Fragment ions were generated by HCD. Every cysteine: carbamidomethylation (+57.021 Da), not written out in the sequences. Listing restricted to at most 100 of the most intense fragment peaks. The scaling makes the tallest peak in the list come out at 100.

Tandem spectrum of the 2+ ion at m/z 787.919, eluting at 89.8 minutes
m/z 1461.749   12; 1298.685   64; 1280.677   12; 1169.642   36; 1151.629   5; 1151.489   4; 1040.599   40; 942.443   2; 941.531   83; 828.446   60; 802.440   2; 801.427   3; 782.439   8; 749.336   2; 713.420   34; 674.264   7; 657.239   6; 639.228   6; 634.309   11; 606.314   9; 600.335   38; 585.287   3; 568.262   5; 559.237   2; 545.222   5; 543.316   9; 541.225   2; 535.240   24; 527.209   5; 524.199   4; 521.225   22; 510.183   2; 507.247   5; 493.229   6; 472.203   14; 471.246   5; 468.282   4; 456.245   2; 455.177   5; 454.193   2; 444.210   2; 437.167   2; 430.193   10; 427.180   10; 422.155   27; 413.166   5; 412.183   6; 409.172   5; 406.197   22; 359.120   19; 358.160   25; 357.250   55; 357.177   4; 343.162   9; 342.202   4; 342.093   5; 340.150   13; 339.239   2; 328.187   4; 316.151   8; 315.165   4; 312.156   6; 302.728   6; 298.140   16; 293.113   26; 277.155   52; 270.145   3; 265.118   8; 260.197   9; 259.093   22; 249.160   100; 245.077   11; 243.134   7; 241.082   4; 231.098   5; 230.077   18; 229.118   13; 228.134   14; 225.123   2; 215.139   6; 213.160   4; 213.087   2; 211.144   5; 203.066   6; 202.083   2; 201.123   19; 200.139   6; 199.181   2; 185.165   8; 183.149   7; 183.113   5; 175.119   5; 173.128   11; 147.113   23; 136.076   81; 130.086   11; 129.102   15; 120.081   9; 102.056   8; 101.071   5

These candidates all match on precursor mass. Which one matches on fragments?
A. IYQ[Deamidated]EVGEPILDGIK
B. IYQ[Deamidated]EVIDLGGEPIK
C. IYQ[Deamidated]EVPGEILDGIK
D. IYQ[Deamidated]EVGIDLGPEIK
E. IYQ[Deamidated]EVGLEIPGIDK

B - IYQ[Deamidated]EVIDLGGEPIK.

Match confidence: secure, 99%
Peaks accounted for: 102.06 E immonium; 129.10 y1-H2O; 130.09 y1-NH3; 136.08 Y immonium; 147.11 y1; 183.15 int PI-CO; 185.17 int VI-CO; 201.12 int EV-CO; 211.14 int PI; 213.16 int VI; 228.13 int LGG; 229.12 int EV; 231.10 int Q[Deamidated]E-CO; 241.08 int Q[Deamidated]E-H2O; 249.16 a2; 259.09 int Q[Deamidated]E; 260.20 y2; 265.12 int YQ[Deamidated]-CO; 277.16 b2; 293.11 int YQ[Deamidated]; 328.19 int VID; 339.24 y3-H2O; 340.15 int Q[Deamidated]EV-H2O; 342.20 int EVI; 343.16 int DLGG; 357.18 int LGGE; 357.25 y3; 358.16 int Q[Deamidated]EV; 406.20 b3; 422.16 int YQ[Deamidated]E; 468.28 y4-H2O; 471.25 int Q[Deamidated]EVI; 507.25 a4; 521.23 int YQ[Deamidated]EV; 535.24 b4; 543.32 y5; 600.34 y6; 606.31 a5; 634.31 b5; 713.42 y7; 828.45 y8; 941.53 y9; 1040.60 y10; 1151.63 y11-H2O; 1169.64 y11; 1280.68 y12-H2O; 1298.69 y12; 1461.75 y13